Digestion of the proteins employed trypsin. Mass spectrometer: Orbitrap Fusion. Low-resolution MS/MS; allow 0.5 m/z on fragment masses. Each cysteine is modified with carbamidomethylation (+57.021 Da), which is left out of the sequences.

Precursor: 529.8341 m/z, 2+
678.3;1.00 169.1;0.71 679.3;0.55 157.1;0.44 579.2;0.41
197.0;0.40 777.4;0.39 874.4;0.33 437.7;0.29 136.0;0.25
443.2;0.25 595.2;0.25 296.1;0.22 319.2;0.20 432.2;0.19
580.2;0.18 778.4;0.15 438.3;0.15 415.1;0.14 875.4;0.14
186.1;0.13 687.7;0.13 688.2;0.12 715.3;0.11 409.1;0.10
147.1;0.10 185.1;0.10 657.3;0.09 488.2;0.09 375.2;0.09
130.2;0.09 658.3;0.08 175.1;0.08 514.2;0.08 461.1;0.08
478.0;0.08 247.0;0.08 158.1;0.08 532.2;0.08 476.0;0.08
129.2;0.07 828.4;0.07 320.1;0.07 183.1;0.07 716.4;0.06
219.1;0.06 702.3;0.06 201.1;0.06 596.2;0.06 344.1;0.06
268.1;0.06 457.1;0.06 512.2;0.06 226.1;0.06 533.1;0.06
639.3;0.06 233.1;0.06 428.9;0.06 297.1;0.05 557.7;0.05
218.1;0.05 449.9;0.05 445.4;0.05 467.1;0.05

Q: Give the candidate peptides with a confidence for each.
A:
#1 ALPVVFLTAK [99%]

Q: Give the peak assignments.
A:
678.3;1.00 [y6] 169.1;0.71 [n/a] 679.3;0.55 [y6 13C] 157.1;0.44 [a2] 579.2;0.41 [y5]
197.0;0.40 [n/a] 777.4;0.39 [y7] 874.4;0.33 [y8] 437.7;0.29 [y8^2] 136.0;0.25 [n/a]
443.2;0.25 [n/a] 595.2;0.25 [n/a] 296.1;0.22 [n/a] 319.2;0.20 [y3] 432.2;0.19 [y4]
580.2;0.18 [y5 13C] 778.4;0.15 [y7 13C] 438.3;0.15 [n/a] 415.1;0.14 [y4-NH3] 875.4;0.14 [y8 13C]
186.1;0.13 [n/a] 687.7;0.13 [n/a] 688.2;0.12 [n/a] 715.3;0.11 [n/a] 409.1;0.10 [n/a]
147.1;0.10 [y1] 185.1;0.10 [b2] 657.3;0.09 [n/a] 488.2;0.09 [n/a] 375.2;0.09 [n/a]
130.2;0.09 [n/a] 658.3;0.08 [n/a] 175.1;0.08 [n/a] 514.2;0.08 [n/a] 461.1;0.08 [n/a]
478.0;0.08 [n/a] 247.0;0.08 [n/a] 158.1;0.08 [n/a] 532.2;0.08 [n/a] 476.0;0.08 [n/a]
129.2;0.07 [n/a] 828.4;0.07 [n/a] 320.1;0.07 [n/a] 183.1;0.07 [n/a] 716.4;0.06 [n/a]
219.1;0.06 [n/a] 702.3;0.06 [n/a] 201.1;0.06 [y2-NH3] 596.2;0.06 [n/a] 344.1;0.06 [n/a]
268.1;0.06 [n/a] 457.1;0.06 [n/a] 512.2;0.06 [n/a] 226.1;0.06 [n/a] 533.1;0.06 [n/a]
639.3;0.06 [n/a] 233.1;0.06 [n/a] 428.9;0.06 [n/a] 297.1;0.05 [n/a] 557.7;0.05 [n/a]
218.1;0.05 [y2] 449.9;0.05 [n/a] 445.4;0.05 [n/a] 467.1;0.05 [n/a]